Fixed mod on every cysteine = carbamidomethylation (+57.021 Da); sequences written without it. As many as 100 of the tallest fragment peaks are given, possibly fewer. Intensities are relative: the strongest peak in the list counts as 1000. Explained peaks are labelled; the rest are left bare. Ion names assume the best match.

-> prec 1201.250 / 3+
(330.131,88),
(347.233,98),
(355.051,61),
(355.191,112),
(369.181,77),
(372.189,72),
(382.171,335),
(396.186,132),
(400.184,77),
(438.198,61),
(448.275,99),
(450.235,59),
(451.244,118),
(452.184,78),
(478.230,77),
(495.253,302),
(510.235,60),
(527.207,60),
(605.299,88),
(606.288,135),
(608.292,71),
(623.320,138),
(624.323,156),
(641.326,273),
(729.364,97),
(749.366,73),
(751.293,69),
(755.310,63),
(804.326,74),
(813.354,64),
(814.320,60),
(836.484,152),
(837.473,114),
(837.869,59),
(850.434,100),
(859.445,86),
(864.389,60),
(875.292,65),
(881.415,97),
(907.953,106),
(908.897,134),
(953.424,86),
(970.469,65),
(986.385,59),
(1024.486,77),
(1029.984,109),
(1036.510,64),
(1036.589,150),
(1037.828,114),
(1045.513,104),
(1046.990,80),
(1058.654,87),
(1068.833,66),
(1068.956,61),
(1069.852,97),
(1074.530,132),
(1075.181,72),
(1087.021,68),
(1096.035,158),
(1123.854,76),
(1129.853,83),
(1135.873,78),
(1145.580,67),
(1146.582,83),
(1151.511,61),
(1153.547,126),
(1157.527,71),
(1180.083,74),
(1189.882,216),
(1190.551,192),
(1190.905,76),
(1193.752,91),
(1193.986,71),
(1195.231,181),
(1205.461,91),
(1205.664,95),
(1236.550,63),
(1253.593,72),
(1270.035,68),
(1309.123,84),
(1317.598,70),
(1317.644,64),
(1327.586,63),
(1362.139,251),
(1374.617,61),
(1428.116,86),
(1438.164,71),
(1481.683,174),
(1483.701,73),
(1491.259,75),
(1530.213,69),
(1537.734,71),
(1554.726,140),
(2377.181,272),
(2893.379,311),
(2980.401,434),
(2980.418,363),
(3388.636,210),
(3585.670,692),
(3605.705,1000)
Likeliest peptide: not identified
Observed mass: 3600.728 Da

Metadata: The peptides come from proteins digested with trypsin. MS instrument: Q Exactive.